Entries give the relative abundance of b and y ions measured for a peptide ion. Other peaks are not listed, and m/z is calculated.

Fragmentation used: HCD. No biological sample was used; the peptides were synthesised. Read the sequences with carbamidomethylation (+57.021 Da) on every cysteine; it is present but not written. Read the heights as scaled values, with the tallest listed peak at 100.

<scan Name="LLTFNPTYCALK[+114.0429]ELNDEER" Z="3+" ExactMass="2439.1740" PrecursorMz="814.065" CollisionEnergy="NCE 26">
<moz>175.119 227.175 304.162 328.223 433.204 475.292 548.231 573.773 589.334 630.315 662.274 665.833 745.849 775.358 827.380 877.904 904.401 926.431 983.452 1056.986 1107.510 1146.539 1259.623 1330.660 1490.690</moz>
<relInt>7 54 7 22 8 3 6 12 12 4 25 4 7 24 4 4 39 100 40 20 40 14 7 7 6</relInt>
<ion>"y1" "b2" "y2" "b3" "y3" "b4" "y4" "y8(2+)" "b5" "y9(2+)" "y5" "y10(2+)" "y11(2+)" "y6" "y12(2+)" "y13(2+)" "y7" "y14(2+)" "y15(2+)" "y16(2+)" "y17(2+)" "y8" "y9" "y10" "y11"</ion>
</scan>

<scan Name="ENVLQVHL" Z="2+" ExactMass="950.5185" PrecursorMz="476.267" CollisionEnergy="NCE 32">
<moz>132.102 244.093 269.161 305.190 343.161 368.229 496.288 609.372 708.440 820.431 822.483</moz>
<relInt>9 40 100 3 11 37 42 65 20 2 2</relInt>
<ion>"y1" "b2" "y2" "y5(2+)" "b3" "y3" "y4" "y5" "y6" "b7" "y7"</ion>
</scan>

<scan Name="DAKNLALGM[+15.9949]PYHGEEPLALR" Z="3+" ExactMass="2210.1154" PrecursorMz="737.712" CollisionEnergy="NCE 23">
<moz>175.119 187.071 315.166 429.209 511.275 542.293 569.377 613.330 641.333 664.327 698.420 714.851 726.414 743.361 783.436 799.903 821.880 827.462 835.422 884.484 891.964 930.471 948.985 1021.543 1281.659</moz>
<relInt>3 3 21 25 10 39 17 17 30 17 4 9 27 91 4 64 10 4 100 26 43 9 94 17 4</relInt>
<ion>"y1" "b2" "b3" "b4" "y9(2+)" "b5" "y5" "b6" "y11(2+)" "b12(2+)" "y6" "y12(2+)" "b7" "y13(2+)" "b8" "y14(2+)" "b15(2+)" "y7" "y15(2+)" "y8" "y16(2+)" "b9" "y17(2+)" "y9" "y11"</ion>
</scan>